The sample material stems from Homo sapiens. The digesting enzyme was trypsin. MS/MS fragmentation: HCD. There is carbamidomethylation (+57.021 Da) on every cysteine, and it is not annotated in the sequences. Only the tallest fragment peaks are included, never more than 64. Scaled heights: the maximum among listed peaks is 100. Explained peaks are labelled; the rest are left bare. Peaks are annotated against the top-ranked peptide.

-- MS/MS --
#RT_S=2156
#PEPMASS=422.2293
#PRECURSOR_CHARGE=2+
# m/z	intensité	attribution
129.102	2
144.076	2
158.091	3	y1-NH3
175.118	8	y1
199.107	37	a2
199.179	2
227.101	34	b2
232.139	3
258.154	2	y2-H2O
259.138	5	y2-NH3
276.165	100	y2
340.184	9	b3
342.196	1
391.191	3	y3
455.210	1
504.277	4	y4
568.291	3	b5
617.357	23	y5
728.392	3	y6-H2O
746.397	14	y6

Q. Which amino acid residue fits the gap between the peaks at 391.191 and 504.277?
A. Delta = 113.086; match: leucine or isoleucine (L/I) (residue mass 113.084).

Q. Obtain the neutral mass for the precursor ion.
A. 842.444 Da = 2 × (m/z − 1.00728).

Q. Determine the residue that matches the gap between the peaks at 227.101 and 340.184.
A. Observed difference: 113.083. Matching residue: leucine or isoleucine (L/I). Residue mass: 113.084.

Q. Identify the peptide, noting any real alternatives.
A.
1. PELLDTR 99%